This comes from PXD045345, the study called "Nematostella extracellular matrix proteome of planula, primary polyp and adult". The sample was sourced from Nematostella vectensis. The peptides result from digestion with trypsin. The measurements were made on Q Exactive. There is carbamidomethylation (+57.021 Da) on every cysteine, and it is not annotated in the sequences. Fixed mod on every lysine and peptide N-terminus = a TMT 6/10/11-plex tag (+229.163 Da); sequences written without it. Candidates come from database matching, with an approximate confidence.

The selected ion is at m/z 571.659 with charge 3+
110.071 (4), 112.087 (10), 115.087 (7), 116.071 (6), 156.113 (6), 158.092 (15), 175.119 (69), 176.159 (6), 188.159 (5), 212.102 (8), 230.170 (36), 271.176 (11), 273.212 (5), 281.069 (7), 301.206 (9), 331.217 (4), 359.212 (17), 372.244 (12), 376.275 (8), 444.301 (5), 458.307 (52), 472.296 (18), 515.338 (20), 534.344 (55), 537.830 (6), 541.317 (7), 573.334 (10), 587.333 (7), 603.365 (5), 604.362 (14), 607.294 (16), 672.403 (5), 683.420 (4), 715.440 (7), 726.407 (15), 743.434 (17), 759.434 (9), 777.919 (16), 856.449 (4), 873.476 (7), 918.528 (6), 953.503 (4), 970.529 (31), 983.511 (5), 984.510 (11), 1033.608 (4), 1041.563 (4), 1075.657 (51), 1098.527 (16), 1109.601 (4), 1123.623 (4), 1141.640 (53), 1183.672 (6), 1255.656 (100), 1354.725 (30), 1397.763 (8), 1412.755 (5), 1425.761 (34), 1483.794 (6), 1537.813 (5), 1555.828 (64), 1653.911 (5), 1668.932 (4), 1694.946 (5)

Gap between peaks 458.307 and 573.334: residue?
The difference is 115.027, which corresponds to aspartate (D), residue mass 115.027.

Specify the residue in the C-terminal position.
Arginine, i.e. R.

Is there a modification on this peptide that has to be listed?
No, there is none to report.

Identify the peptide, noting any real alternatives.
AATNRPNSVDVALR, 0.99

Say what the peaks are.
175.119 y1, 458.307 y4, 573.334 y5, 672.403 y6, 759.434 y7, 873.476 y8, 970.529 y9, 1412.755 y13, 301.206 b1, 372.244 b2, 587.333 b4, 743.434 b5, 1041.563 b8, 1255.656 b10, 1354.725 b11, 1425.761 b12, 158.092 y1-NH3, 271.176 y2-NH3, 856.449 y8-NH3, 953.503 y9-NH3, 1109.601 y10-NH3, 726.407 b5-NH3, 273.212 a1, 715.440 a5, 1397.763 a12, 212.102 int PN, 112.087 imm. R-NH3, 230.170 tag ion